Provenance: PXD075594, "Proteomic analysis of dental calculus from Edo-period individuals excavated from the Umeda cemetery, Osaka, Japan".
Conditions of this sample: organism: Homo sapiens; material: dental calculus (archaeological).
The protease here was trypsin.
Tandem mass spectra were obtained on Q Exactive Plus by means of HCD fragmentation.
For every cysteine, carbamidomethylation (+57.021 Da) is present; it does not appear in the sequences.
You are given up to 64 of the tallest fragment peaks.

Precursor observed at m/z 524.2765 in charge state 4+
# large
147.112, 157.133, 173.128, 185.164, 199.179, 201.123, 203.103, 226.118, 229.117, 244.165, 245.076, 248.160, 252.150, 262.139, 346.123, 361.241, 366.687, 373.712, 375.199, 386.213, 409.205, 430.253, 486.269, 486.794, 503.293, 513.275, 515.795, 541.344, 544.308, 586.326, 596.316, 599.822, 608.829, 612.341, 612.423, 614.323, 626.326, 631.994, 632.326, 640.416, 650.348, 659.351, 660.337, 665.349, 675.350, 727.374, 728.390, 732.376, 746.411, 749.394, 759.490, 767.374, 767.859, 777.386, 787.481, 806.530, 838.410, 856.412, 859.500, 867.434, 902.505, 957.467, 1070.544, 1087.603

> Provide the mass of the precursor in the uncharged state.
The m/z less the proton mass (1.00728), all multiplied by 4, is 2093.077 Da.

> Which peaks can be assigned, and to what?
y1 147.112, a2 173.128, b2 201.123, int(DL) 229.117, int(ED) 245.076, y2 248.160, int(TED) 346.123, y3 361.241, y7++ 373.712, y8++ 430.253, b4 486.269, y9++ 486.794, int(VREQ) 513.275, y10++ 544.308, a5 586.326, b5-H2O 596.316, y11-H2O++ 599.822, y11++ 608.829, b5 614.323, y16+++ 631.994, y16+++ isotope 632.326, y12-H2O++ 650.348, y12++ 659.351, y13-NH3++ 732.376, y7 746.411, a6 749.394, b6 777.386, y8 859.500, b15++ 867.434, y10 1087.603

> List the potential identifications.
TVREQYTEDLLGRGDLTK 99%

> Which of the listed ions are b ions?
b2, b4, b5, b6 and b15.